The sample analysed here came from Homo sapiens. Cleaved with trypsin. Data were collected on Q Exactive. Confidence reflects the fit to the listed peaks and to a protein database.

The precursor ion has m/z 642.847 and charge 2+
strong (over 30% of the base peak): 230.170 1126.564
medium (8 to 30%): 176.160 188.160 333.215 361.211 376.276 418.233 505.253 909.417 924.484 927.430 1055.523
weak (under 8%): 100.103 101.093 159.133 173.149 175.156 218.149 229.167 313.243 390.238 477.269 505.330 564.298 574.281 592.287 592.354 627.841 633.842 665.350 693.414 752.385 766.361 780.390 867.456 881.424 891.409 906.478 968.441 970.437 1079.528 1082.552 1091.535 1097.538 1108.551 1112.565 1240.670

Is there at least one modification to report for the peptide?
Yes, it has a TMT 6/10/11-plex tag on the N-terminus and a TMT 6/10/11-plex tag on K8.

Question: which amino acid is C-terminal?
K = lysine.

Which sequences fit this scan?
(tmt)-MGSSTSEK(tmt)
Assignment confidence: confident

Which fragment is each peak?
{"cleaved tag": 230.170, "y(1)": 376.276, "y(7)": 924.484, "b(1)": 361.211, "a(1)": 333.215, "b(7)": 909.417, "b(2)": 418.233, "y(3)": 592.354, "b(6)": 780.390, "precursor-18(2+)": 633.842, "a(3)": 477.269, "b(4)": 592.287, "a(7)": 881.424, "a(4)": 564.298, "y(6)": 867.456, "b(7)-18": 891.409, "a(6)": 752.385, "y(7)-18": 906.478, "a(2)": 390.238, "b(4)-18": 574.281}

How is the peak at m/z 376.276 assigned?
The m/z 376.276 peak is y(1), meaning the last residue (K), charge 1+.

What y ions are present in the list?
y1, y3, y6 and y7.

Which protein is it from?
Complement component C6 (C6, P13671), residues 900 to 907.

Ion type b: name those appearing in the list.
b1, b2, b4, b6 and b7.